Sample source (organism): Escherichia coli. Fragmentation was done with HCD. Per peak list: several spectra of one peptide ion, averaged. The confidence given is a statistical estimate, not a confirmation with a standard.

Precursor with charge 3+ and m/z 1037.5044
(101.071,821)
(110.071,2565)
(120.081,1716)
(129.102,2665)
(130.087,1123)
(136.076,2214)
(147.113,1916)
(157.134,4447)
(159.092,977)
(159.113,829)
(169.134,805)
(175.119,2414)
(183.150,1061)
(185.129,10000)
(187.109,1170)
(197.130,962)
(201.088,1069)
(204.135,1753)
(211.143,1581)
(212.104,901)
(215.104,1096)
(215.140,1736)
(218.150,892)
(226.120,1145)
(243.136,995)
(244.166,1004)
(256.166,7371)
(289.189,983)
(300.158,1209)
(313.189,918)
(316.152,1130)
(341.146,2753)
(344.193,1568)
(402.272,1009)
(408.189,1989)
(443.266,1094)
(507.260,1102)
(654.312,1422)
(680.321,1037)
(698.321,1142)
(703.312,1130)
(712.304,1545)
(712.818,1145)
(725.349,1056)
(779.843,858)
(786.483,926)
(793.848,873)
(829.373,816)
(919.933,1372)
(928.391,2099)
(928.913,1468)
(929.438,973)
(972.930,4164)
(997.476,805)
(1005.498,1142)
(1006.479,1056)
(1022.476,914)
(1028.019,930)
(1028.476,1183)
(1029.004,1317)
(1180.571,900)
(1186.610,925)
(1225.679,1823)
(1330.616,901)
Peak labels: y1 +K = 147.113; y2 +A = 218.150; y3 +A = 289.189; y4 +L = 402.272; y8 = 786.483; y9^2 +V = 443.266; y12 +PQD = 1225.679; b2 +VD = 215.104; b3 +T = 316.152; b12^2 = 712.304; b13^2 +Y = 793.848; b14^2 +A = 829.373; y1-18 = 129.102; y1-17 = 130.087; b9-64 = 1006.479; b12-18^2 = 703.312; a2 = 187.109; internal-LAA = 256.166; internal-AEV = 300.158; internal-PQD = 341.146; internal-PQDVVD = 654.312; Q immonium = 101.071; H immonium = 110.071; Y immonium = 136.076
Suggested sequence: VDTIEDHIM[+15.9949]HSEYAEVPQDVVDAVLAAK - 0.90
Protein match: S-adenosylmethionine:tRNA ribosyltransferase-isomerase (queA, P0A7F9)
Protein's organism: Escherichia coli
Stretches of unproven order: V1-D2, I4-E12, E15-V16, P17-D19, V21-V24